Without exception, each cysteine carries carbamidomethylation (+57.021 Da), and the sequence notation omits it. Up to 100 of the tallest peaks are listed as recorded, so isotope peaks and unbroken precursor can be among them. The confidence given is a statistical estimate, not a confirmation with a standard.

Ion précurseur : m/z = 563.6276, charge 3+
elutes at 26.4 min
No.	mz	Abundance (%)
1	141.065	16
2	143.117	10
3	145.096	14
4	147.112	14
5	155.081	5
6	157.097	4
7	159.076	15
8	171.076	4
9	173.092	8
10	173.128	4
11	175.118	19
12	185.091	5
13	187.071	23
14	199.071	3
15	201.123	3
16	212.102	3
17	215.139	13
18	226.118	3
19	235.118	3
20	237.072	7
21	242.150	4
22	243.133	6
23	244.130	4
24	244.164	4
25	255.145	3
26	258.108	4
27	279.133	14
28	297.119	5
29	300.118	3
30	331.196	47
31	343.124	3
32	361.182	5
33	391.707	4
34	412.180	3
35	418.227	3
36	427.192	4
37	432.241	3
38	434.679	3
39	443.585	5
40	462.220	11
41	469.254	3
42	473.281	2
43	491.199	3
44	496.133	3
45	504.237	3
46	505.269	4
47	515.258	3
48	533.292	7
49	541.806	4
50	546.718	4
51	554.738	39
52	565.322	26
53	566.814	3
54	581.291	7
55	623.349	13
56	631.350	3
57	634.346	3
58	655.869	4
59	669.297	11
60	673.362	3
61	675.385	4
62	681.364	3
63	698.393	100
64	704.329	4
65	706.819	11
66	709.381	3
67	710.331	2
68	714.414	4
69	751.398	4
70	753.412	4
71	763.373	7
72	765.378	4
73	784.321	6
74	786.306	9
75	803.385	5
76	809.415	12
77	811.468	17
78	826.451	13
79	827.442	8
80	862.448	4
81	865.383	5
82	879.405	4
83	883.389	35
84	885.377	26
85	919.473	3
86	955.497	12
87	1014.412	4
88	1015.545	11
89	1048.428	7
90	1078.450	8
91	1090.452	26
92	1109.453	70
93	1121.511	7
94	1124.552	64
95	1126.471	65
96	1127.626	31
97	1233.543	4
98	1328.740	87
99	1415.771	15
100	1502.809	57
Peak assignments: 1328.740 -> y13 | 1502.809 -> y15 | 331.196 -> y3 | 187.071 -> b2 | 159.076 -> a2 | 1415.771 -> y14 | 147.112 -> y1 | 809.415 -> y16(2+) | 533.292 -> y5 | 763.373 -> y7 | 655.869 -> y13-18(2+) | 157.097 -> y3-18(2+) | 862.448 -> y8 | 919.473 -> y9 | 566.814 -> y11(2+) | 681.364 -> b7-18 | 432.241 -> y4 | 343.124 -> b4-18 | 634.346 -> y6
Likeliest peptide: ADSSPVK(+14.02)AGVETTTPSK [highly likely]
Modified residues: methylation on K7
Chemical formula: C71H121N19O28
Calculated mass: 1687.8628 Da
Error: -1.1 ppm
Intensity explained: 26%
Cleavages seen: 13 of 16
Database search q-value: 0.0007

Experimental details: The sample analysed here came from Homo sapiens. Sample conditions: material: laser-microdissected glomeruli (FFPE kidney biopsy); clinical group: dense deposit disease. Peptides were produced with trypsin as the protease.